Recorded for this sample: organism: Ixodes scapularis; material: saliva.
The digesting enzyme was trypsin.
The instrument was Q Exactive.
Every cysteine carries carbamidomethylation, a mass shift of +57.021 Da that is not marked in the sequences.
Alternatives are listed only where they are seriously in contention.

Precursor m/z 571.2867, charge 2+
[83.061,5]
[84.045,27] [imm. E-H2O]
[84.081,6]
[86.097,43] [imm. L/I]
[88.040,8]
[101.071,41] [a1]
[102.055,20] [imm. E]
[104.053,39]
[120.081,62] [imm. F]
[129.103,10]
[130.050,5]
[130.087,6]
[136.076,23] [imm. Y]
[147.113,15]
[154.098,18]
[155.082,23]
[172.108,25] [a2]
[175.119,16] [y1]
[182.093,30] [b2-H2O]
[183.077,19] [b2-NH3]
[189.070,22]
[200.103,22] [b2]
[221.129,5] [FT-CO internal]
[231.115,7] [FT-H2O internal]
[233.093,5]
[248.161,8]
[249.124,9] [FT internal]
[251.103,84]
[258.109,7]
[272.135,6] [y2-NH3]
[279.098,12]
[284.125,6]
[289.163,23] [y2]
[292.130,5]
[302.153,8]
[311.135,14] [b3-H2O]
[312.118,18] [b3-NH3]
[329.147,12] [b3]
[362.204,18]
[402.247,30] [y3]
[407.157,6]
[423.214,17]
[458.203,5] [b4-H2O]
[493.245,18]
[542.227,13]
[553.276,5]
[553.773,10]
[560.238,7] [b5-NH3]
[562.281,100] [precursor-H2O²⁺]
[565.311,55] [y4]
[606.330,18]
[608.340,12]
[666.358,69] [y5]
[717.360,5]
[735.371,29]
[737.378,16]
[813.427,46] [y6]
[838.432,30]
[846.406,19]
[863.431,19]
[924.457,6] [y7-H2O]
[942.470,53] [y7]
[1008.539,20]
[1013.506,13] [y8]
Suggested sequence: QAEFTYINR
Reliability: 99%
Modified residues: none
Elemental formula: C51H76N14O16
Calculated monoisotopic mass: 1140.5564 Da
Error: +2.2 ppm
Backbone bonds with an ion: 8 of 8
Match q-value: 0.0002
Species: Ixodes scapularis
Observed mass: 1140.559 Da
Residues whose order the peaks leave open: none
Likely also present: MGLTEYQAVK, 2+, precursor 570.29. Ions: y1 147.113, b2 189.070, b3 302.153, y5 608.340, y7 838.432, y9 1008.539